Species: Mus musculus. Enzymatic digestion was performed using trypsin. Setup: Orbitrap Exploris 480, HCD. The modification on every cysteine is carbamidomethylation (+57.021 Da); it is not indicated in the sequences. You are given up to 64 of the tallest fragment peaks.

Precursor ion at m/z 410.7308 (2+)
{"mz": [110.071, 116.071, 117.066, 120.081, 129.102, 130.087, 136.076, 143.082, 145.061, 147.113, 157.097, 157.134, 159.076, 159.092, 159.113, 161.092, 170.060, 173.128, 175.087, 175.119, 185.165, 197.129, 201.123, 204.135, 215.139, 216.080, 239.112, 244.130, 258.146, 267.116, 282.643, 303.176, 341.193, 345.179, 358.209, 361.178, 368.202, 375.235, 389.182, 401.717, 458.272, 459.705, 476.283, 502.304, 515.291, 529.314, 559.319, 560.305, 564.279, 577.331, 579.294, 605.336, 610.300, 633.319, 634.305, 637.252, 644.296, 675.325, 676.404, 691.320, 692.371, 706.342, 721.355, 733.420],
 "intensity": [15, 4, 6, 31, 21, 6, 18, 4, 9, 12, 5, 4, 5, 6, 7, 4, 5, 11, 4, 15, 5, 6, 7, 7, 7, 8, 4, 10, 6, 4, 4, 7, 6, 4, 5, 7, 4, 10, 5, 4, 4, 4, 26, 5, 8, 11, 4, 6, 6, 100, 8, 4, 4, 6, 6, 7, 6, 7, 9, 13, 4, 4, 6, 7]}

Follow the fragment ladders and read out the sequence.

For the precursor at m/z 410.7308 in charge state 2+, the neutral mass is 819.447 Da.

y series | from C-terminus | start H2O + H+ (19.018):
y1 175.119: +156.101 = R
y3 375.235: +200.116 = a gap, perhaps L/I + S, or T + V
y4 476.283: +101.048 = T
y6 676.404: +200.121 = a gap, perhaps L/I + S, or T + V
y7 733.420: +57.016 = G
How far from the last y ion to MH+? 87.03 = S

Reading from the N-terminal end, the b series starts at a proton (1.007):
b2 145.061: +144.054 = a gap, perhaps G + S
b3 258.146: +113.085 = L/I
b4 345.179: +87.033 = S

These singly charged ions give only part of the sequence: SGLST{200.116}R. Leu and Ile weigh the same, so both are written L.

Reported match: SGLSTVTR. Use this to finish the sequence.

The gap of 200.116 is VT, calculated 200.116.
Whole peptide: calculated 819.445 Da, measured 819.447.

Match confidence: high
Fragment assignments: 476.283 is y4, 175.119 is y1, 375.235 is y3, 145.061 is b2, 676.404 is y6, 733.420 is y7, 258.146 is b3, 117.066 is a2, 358.209 is y3-NH3, 458.272 is y4-H2O, 345.179 is b4